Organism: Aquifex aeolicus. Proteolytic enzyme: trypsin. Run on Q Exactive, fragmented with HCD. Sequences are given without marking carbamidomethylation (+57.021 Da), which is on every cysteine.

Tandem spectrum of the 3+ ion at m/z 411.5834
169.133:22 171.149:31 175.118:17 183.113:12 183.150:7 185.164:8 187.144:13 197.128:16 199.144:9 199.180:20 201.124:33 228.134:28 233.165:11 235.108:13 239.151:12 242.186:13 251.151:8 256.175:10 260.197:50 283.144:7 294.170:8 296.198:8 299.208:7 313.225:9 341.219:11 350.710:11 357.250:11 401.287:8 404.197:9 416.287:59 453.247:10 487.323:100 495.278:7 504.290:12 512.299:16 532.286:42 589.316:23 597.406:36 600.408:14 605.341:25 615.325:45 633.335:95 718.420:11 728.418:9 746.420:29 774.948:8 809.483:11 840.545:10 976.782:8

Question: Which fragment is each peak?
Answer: y(2) (260.197); y(4) (416.287); y(5) (487.323); y(6) (600.408); b(2) (256.175); b(4) (532.286); b(5) (633.335); b(6) (746.420); y(2)-H2O (242.186); b(2)-NH3 (239.151); b(5)-H2O (615.325); a(4) (504.290); a(5) (605.341); a(6) (718.420); int AGV (228.134); int LAGV (341.219)

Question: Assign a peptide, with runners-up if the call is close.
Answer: VRFETLAGVIK - 0.99

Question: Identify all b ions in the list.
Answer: b2, b4, b5 and b6.

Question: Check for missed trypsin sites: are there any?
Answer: The chain stayed uncut after R2, which makes 1.